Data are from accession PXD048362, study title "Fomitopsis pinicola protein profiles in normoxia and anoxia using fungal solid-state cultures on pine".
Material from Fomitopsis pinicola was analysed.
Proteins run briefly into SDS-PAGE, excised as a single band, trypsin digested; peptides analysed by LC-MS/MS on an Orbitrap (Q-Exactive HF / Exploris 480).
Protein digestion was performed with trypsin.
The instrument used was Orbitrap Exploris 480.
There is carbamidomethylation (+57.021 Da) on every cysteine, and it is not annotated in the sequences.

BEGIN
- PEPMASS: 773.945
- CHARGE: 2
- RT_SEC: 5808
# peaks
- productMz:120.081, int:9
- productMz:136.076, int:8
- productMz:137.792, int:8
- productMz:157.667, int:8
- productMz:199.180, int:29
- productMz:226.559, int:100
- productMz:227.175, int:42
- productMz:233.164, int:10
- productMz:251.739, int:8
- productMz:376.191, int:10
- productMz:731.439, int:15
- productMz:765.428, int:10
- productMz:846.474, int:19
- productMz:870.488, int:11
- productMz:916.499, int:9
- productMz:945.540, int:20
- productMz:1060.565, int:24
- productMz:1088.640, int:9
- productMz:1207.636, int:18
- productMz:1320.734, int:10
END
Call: LILFDVDGTLTLAR (prob. 0.90)
Chemical formula: C71H119N17O21
Monoisotopic mass: 1545.8766 Da
Bond coverage: 6 of 13
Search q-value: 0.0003
Source protein: Phosphomannomutase (FOMPIDRAFT_1060049, S8E8F7)
Protein positions: 14-27
Precursor neutral mass: 1545.875 Da
Fragment matches: immonium F (120.081); a2 (199.180); b2 (227.175); internal LFD (376.191); y7 (731.439); precursor-NH3^2 (765.428); y8 (846.474); y9 (945.540); y10 (1060.565); y11 (1207.636); y12 (1320.734)